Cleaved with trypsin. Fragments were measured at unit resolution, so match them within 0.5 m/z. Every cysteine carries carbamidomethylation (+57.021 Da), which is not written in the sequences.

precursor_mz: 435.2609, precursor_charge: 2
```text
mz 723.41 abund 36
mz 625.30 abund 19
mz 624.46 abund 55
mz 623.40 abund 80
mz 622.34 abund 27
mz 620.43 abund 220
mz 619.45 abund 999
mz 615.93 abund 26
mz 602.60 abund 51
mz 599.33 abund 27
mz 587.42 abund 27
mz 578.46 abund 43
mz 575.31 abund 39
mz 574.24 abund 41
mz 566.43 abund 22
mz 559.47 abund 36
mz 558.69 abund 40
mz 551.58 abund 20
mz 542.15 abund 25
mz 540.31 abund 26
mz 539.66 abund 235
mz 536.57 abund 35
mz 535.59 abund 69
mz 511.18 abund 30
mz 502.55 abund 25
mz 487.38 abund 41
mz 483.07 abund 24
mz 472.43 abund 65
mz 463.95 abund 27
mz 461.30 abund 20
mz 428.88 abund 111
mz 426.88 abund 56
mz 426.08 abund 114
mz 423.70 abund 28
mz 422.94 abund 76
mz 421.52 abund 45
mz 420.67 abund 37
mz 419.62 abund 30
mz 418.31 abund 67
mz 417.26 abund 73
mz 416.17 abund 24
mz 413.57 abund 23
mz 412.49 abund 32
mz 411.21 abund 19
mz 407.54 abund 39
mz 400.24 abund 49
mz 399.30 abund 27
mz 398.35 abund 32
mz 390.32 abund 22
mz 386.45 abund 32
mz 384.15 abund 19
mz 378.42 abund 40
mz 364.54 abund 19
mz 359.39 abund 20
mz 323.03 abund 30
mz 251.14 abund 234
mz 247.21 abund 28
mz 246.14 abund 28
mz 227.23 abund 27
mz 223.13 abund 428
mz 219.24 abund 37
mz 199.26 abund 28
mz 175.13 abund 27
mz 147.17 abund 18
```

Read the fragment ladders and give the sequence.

Precursor: m/z 435.2609; charge: 2+; neutral mass: 868.507 Da.

The y-ion series, read from the C-terminus, with a start of 19.018 (water plus a proton):
y1 147.17: +128.15 = K/Q
y2 246.14: +98.97 = V
y3 359.39: +113.25 = L/I
y4 472.43: +113.04 = L/I
y5 619.45: +147.02 = F
MH+ - last y ion: 250.06 = possibly H + L/I, or S + Y (order not shown)

b series, read from the N-terminus, beginning at a proton (1.007):
b2 251.14: +250.13 = possibly H + L/I, or S + Y (order not shown)
b3 398.35: +147.21 = F
b4 511.18: +112.83 = L/I
b6 723.41: +212.23 = possibly D + P, or L/I + V (order not shown)
From the end of the b ladder to the whole peptide (MH+, less water): 128.09 = K/Q

Combined: [gap 250.13]FLLV(K/Q). These steps give only the mass of each gap. Read L as L or I.

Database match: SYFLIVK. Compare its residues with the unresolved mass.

250.13 Da is SY, whose residues add up to 250.095.
The whole peptide comes to 868.506 Da, against 868.507 measured.

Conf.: 99%
Labelled peaks: 147.17 (y1), 246.14 (y2), 359.39 (y3), 472.43 (y4), 619.45 (y5), 251.14 (b2), 398.35 (b3), 511.18 (b4), 723.41 (b6), 223.13 (a2), 426.08 (precursor-H2O^2), 620.43 (y5+i)